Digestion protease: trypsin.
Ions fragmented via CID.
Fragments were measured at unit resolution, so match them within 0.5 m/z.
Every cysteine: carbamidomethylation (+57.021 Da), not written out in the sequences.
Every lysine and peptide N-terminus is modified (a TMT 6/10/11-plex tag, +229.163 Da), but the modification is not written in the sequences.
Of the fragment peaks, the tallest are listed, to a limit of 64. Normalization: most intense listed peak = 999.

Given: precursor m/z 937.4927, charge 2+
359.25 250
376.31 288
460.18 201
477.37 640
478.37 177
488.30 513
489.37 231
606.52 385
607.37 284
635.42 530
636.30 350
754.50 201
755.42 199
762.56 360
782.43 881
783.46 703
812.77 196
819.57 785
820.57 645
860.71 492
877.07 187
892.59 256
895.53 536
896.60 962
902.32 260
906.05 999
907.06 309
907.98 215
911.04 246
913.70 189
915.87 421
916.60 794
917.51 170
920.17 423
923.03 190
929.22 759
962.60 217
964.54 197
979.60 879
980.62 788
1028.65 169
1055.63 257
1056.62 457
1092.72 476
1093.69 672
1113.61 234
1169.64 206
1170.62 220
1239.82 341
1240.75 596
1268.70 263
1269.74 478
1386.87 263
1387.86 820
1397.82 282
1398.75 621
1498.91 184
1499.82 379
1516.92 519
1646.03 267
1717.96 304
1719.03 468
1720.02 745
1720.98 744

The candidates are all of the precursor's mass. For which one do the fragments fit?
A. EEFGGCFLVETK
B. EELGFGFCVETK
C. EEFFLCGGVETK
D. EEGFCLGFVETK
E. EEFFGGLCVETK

C

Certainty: high
Assignments: b1 at 359.25 | y1 at 376.31 | a2 at 460.18 | y2 at 477.37 | y2 M+1 at 478.37 | b2 at 488.30 | y3 at 606.52 | b3 at 635.42 | a4 at 754.50 | y5 at 762.56 | b4 at 782.43 | y6 at 819.57 | b5 at 895.53 | y7-NH3 at 962.60 | y7 at 979.60 | b6 at 1055.63 | y8 at 1092.72 | b8 at 1169.64 | y9 at 1239.82 | b9 at 1268.70 | y10 at 1386.87 | b10 at 1397.82 | b11 or y11-NH3 at 1498.91